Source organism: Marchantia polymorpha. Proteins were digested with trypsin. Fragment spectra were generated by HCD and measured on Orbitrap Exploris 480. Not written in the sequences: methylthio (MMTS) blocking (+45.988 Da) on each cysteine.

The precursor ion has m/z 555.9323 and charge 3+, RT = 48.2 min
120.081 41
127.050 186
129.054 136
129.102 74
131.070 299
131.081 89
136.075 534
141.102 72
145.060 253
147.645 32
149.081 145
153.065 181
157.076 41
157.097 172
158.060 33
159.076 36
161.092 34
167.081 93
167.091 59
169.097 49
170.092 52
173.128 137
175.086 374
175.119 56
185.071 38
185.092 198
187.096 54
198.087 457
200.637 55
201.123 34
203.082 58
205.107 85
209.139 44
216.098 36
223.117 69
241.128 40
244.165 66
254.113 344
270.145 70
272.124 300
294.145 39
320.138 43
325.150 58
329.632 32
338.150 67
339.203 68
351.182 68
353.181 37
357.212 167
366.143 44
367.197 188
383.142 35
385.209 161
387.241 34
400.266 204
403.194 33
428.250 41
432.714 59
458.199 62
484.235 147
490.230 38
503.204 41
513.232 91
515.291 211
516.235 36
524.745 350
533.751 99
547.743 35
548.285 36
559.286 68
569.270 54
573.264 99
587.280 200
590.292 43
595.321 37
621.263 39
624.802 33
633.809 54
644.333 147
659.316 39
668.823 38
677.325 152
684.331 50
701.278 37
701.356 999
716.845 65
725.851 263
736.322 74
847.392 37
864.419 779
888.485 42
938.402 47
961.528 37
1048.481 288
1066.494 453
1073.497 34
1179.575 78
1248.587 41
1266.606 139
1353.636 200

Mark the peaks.
244.165: y2 +PK, 400.266: y3 +R, 200.637: y3²⁺, 515.291: y4 +D, 644.333: y5 +E, 701.356: y6 +G, 351.182: y6²⁺, 864.419: y7 +Y, 432.714: y7²⁺, 1066.494: y8 +W[Oxidation], 533.751: y8²⁺, 1179.575: y9 +I, 590.292: y9²⁺, 1266.606: y10 +S, 633.809: y10²⁺, 1353.636: y11 +S, 677.325: y11²⁺, 725.851: y12²⁺ +P, 484.235: y12³⁺, 145.060: b2 +GS, 216.098: b3 +A, 129.102: y1-H2O, 684.331: y6-NH3, 847.392: y7-NH3, 1048.481: y8-H2O, 524.745: y8-H2O²⁺, 1248.587: y10-H2O, 624.802: y10-H2O²⁺, 716.845: y12-H2O²⁺, 127.050: b2-H2O, 198.087: b3-H2O, 131.081: internal-SA-CO, 141.102: internal-AP-CO, 157.097: internal-PS-CO, 159.076: internal-SA, 167.081: internal-PS-H2O, 169.097: internal-AP, 173.128: internal-SI-CO, 185.092: internal-PS, 201.123: internal-SI, 254.113: internal-PSS-H2O, 272.124: internal-PSS, 338.150: internal-W[Oxidation]Y-CO, 366.143: internal-W[Oxidation]Y, 385.209: internal-PSSI, 403.194: internal-SIW[Oxidation], 458.199: internal-GEDR, 490.230: internal-SSIW[Oxidation], 587.280: internal-PSSIW[Oxidation], 136.075: imm Y

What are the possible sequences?
GSAPSSIW[Oxidation]YGEDRPK, 90%